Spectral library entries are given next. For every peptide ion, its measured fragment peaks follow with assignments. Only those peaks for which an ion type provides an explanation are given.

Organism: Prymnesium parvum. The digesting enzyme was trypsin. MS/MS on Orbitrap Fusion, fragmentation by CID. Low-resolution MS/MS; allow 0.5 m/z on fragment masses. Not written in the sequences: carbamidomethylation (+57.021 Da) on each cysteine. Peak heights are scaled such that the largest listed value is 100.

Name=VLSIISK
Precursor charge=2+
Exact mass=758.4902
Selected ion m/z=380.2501
mz,rel_int,annotation
547.37,100,y5
213.16,56,b2
185.21,52,a2
371.26,33,precursor-H2O++
660.54,6,y6
347.21,3,y3
460.27,3,y4
234.09,2,y2
300.29,2,b3
461.33,1,y4 iso1
$$$$
ID confidence: 0.95

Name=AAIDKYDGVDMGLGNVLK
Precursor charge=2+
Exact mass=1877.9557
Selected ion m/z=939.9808
mz,rel_int,annotation
1380.65,100,y13
813.49,97,y8-H2O
1102.58,93,y11
1217.56,90,y12
931.03,72,precursor-H2O++
1048.51,71,b10
777.35,67,b7
831.47,64,y8
946.67,61,y9
1349.57,59,b13
662.42,57,b6
915.44,47,b9-H2O
700.47,36,y7
869.18,32,y16++
1179.59,27,b11
754.83,22,y14++
1508.74,19,y14
1350.76,19,b13 iso1
473.23,17,y4
530.17,17,y5
1406.70,17,b14
$$$$
ID confidence: 0.98

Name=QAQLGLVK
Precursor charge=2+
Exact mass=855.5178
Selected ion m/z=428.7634
mz,rel_int,annotation
419.85,100,precursor-H2O++
416.32,19,y4
311.21,14,b3-NH3
342.22,8,y3-NH3
529.35,6,y5
246.19,6,y2
594.30,4,b6-NH3
693.39,4,b7-NH3
481.20,4,b5-NH3
147.20,4,y1
359.38,2,y3
657.47,2,y6
200.16,1,b2
$$$$
ID confidence: 0.99

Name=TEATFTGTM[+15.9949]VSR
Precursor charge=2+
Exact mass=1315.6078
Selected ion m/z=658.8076
mz,rel_int,annotation
649.84,100,precursor-H2O++
767.39,77,y7
666.31,61,y6
914.53,41,y8
532.26,36,b5-H2O
633.31,28,b6-H2O
550.27,27,b5
231.08,25,b2
1015.51,25,y9
768.29,24,y7 iso1
1086.49,24,y10
302.15,22,b3
403.16,20,b4
262.14,19,y2
915.37,18,y8 iso1
361.30,15,y3
609.37,13,y5
385.19,13,b4-H2O
634.35,12,b6-H2O iso1
667.33,11,y6 iso1
690.29,10,b7-H2O
1055.49,9,b10
203.06,8,a2
809.37,7,b8
749.36,7,y7-H2O
$$$$
ID confidence: 0.99

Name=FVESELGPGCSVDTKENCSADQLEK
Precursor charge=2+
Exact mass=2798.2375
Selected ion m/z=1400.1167
mz,rel_int,annotation
1422.71,100,y12
1193.52,44,y10
1423.69,39,y12 iso1
1537.70,35,y13
1723.84,27,y15
1064.39,21,y9
703.37,20,y6
1212.84,19,y22++
517.33,18,y4
1019.45,18,y18++
1478.59,17,b14
1377.71,14,b13
1194.58,14,y10 iso1
1735.72,14,b16
1940.62,14,y17
1321.74,13,y11
463.30,12,b4
1244.44,10,b12-H2O
1883.65,10,y16
445.09,10,b4-H2O
1725.02,7,y15 iso1
1048.53,6,a10
705.56,6,b6
$$$$
ID confidence: 0.99